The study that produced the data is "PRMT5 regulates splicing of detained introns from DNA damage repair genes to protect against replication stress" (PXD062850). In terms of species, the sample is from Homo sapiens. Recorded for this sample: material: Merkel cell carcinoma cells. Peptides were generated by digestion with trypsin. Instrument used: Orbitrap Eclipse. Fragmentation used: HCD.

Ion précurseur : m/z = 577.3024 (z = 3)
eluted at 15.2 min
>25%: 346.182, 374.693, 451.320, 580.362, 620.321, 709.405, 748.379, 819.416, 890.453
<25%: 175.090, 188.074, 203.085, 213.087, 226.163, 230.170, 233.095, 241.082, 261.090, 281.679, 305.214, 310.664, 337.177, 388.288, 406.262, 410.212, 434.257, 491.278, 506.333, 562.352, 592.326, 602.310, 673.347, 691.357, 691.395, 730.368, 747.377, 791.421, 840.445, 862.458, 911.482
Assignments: 175.090 -> int. AM-CO, 203.085 -> int. AM, 226.163 -> y1++, 233.095 -> int. ME-CO, 261.090 -> int. ME, 281.679 -> y2-H2O++, 305.214 -> tag ion, 406.262 -> a1, 434.257 -> b1, 451.320 -> y1, 491.278 -> b2, 562.352 -> y2-H2O, 580.362 -> y2, 592.326 -> a3, 602.310 -> b3-H2O, 620.321 -> b3, 673.347 -> b4-H2O, 691.357 -> b4, 691.395 -> y3-H2O, 709.405 -> y3, 730.368 -> b5-H2O, 748.379 -> b5, 791.421 -> a6, 819.416 -> b6, 840.445 -> y4, 862.458 -> a7, 890.453 -> b7, 911.482 -> y5
First choice: (+304.21)-EGEAGAAMEEK(+304.21) (prob. 0.99)
Modified residues: a TMTpro tag on the N-terminus and a TMTpro tag on K11
Calculated monoisotopic mass: 1728.8849 Da
Precursor mass error: +0.2 ppm
Matched intensity: 82%
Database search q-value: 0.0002
Taxon: Homo sapiens
Precursor neutral mass: 1728.885 Da
Residues whose order the peaks leave open: none